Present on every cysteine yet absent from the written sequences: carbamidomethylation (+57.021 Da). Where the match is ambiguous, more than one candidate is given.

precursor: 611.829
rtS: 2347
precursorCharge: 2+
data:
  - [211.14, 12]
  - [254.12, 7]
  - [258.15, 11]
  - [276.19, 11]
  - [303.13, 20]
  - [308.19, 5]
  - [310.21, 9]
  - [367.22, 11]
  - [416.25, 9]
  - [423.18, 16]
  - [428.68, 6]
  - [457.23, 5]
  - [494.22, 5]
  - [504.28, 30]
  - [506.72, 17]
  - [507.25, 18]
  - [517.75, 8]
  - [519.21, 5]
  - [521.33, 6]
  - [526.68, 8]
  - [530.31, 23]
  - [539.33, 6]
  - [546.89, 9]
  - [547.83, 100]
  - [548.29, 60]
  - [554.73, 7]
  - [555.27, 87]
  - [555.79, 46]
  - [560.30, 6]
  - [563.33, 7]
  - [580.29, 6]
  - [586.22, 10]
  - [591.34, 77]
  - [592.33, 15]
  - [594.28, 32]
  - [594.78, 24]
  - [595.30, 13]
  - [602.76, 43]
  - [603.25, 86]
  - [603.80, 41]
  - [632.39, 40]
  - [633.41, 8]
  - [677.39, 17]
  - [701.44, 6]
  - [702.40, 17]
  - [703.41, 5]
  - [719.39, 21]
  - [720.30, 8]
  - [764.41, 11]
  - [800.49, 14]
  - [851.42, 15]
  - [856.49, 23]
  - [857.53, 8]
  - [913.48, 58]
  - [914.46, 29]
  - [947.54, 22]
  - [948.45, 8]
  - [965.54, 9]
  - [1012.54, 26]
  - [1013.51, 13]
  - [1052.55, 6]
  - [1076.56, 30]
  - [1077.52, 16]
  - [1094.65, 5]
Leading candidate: LPVGHQPAFEK
Assignment confidence: almost certain
PTMs: none
Elemental formula: C57H87N15O15
Calculated mass: 1221.6506 Da
Share of listed intensity explained: 56%
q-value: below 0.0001
Protein: CSD domain-containing protein (AB1Y20_000256, A0AB34K7L4)
Protein positions: 75-85
Species: Prymnesium parvum
Neutral mass: 1221.643 Da
Residues whose order the peaks leave open: none
Fragment annotation:
- 211.14: b2
- 258.15: y2-H2O
- 276.19: y2
- 310.21: b3
- 367.22: b4
- 423.18: y3
- 428.68: y7++
- 457.23: y8++
- 494.22: y4
- 504.28: b5
- 506.72: y9++
- 555.27: y10++
- 591.34: y5
- 592.33: y5 13C
- 603.25: precursor-H2O++
- 632.39: b6
- 633.41: b6 13C
- 702.40: y6-NH3
- 703.41: y6-NH3 13C
- 719.39: y6
- 720.30: y6 13C
- 800.49: b8
- 856.49: y7
- 857.53: y7 13C
- 913.48: y8
- 914.46: y8 13C
- 947.54: b9
- 948.45: b9 13C
- 1012.54: y9
- 1013.51: y9 13C
- 1076.56: b10
- 1077.52: b10 13C

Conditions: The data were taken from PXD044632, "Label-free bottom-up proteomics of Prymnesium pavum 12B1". organism=Prymnesium parvum. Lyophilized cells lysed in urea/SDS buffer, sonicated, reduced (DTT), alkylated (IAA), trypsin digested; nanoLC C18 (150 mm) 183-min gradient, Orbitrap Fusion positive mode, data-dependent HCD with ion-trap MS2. Recorded for this sample: strain: 12B1; material: lyophilized cell pellet; extract: tryptic peptides (urea/SDS lysate). The proteins underwent trypsin digestion. Fragmentation: CID; instrument: Orbitrap Fusion. Fragment tolerance: 0.5 m/z.